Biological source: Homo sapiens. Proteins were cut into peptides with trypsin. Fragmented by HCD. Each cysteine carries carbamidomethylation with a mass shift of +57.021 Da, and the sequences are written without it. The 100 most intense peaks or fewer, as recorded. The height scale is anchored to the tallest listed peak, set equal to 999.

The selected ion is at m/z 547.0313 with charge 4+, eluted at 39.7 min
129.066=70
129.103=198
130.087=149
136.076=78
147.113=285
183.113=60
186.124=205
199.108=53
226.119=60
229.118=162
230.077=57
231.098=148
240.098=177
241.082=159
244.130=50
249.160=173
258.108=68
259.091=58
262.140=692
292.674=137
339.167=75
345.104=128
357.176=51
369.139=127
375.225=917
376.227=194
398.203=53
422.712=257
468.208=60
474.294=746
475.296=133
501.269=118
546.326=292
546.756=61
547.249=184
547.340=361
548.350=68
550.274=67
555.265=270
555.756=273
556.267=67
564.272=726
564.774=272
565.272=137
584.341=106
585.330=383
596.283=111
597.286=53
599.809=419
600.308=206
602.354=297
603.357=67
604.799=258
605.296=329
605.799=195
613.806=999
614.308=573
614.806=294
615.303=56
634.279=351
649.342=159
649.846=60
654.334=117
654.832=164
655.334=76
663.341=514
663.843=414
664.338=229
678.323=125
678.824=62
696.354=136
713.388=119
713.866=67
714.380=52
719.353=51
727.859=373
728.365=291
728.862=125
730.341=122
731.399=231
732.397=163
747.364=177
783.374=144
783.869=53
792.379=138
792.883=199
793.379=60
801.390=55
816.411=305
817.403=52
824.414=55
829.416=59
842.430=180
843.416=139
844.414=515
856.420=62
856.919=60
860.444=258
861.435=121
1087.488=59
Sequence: DGGDKKEPTQAVVEEQVLDK
Estimated probability: 99%
Mods: none
Molecular formula: C92H153N25O36
Protein match: Band 4.1-like protein 2 (EPB41L2, O43491)
Neutral mass: 2184.096 Da
Order not shown by the fragments: D1-G3, K5-E7, P8-A11
Annotated peaks:
- y1-H2O, 129.103
- y1-NH3, 130.087
- y1, 147.113
- int. PT, 199.108
- int. VE, 229.118
- b3, 230.077
- int. EE-CO, 231.098
- int. EQ-H2O, 240.098
- int. EE-H2O, 241.082
- y2-H2O, 244.130
- int. EQ, 258.108
- int. EE, 259.091
- y2, 262.140
- y5-H2O++, 292.674
- int. EQV-H2O, 339.167
- b4, 345.104
- int. EQV, 357.176
- y3, 375.225
- y3 isotope, 376.227
- int. PTQA, 398.203
- y4, 474.294
- y4 isotope, 475.296
- int. DKKE, 501.269
- b11-H2O++, 555.265
- b11-NH3++, 555.756
- b11++, 564.272
- b11++ isotope, 564.774
- b11++ 2nd isotope, 565.272
- y5-H2O, 584.341
- y5-NH3, 585.330
- y5, 602.354
- y5 isotope, 603.357
- b12-H2O++, 604.799
- b12-NH3++, 605.296
- b12-NH3++ isotope, 605.799
- b12++, 613.806
- b12++ isotope, 614.308
- b12++ 2nd isotope, 614.806
- b12++ 3rd isotope, 615.303
- b13-H2O++, 654.334
- b13-NH3++, 654.832
- b13-NH3++ isotope, 655.334
- b13++, 663.341
- b13++ isotope, 663.843
- y6-H2O, 713.388
- y6-NH3, 714.380
- b14-NH3++, 719.353
- b14++, 727.859
- b14++ isotope, 728.365
- b14++ 2nd isotope, 728.862
- b7, 730.341
- y6, 731.399
- y6 isotope, 732.397
- b15-H2O++, 783.374
- b15++, 792.379
- b15++ isotope, 792.883
- b15++ 2nd isotope, 793.379
- y7-H2O, 842.430
- y7-NH3, 843.416
- b16++, 856.420
- b16++ isotope, 856.919
- y7, 860.444